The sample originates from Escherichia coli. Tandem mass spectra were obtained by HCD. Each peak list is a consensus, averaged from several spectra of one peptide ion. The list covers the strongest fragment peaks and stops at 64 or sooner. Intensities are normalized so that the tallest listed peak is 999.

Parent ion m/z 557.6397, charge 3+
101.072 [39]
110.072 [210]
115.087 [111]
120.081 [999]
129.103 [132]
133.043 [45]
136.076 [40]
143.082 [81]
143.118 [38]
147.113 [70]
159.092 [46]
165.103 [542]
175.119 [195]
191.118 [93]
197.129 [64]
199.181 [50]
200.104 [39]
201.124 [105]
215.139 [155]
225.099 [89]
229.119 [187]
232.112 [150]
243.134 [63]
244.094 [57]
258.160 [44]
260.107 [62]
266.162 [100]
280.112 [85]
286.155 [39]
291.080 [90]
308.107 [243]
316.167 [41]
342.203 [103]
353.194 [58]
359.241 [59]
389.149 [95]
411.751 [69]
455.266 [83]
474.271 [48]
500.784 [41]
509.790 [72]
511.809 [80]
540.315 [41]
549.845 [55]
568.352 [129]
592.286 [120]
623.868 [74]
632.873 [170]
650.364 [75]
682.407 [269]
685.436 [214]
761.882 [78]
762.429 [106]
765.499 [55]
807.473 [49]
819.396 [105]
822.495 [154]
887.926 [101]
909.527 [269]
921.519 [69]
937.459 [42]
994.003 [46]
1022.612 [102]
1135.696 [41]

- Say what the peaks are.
    175.119 y_1 +R
  359.241 y_3 +AI
  685.436 y_6 +KPT
  822.495 y_7 +H
  411.751 y_7^2
  909.527 y_8 +S
  455.266 y_8^2
  1022.612 y_9 +L
  511.809 y_9^2
  1135.696 y_10 +L
  568.352 y_10^2
  632.873 y_11^2 +E
  682.407 y_12^2 +V
  762.429 y_13^2 +C(+57.02)
  308.107 b_2 +FC(+57.02)
  540.315 y_5-NH3
  623.868 y_11-H2O^2
  280.112 a_2
  201.124 internal-LS
  215.139 internal-EL-CO
  225.099 internal-SH
  229.119 internal-VE
  232.112 internal-C(+57.02)V-CO
  243.134 internal-EL
  260.107 internal-C(+57.02)V
  266.162 internal-HK
  342.203 internal-VEL
  353.194 internal-SHK
  389.149 internal-C(+57.02)VE
  110.072 immonium H
  120.081 immonium F
  133.043 immonium C(cam)

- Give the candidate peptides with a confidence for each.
  1) FC(+57.02)VELLSHKPTAIR	secure

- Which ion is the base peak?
  You are looking at immonium F at m/z 120.081, which corresponds to the immonium ion of phenylalanine.

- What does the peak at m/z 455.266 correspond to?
  m/z 455.266 = y_8^2; the last 8 residues (SHKPTAIR), charge 2+.

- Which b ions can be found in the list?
  b2.

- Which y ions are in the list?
  y1, y3, y6, y7, y8, y9, y10, y11, y12 and y13.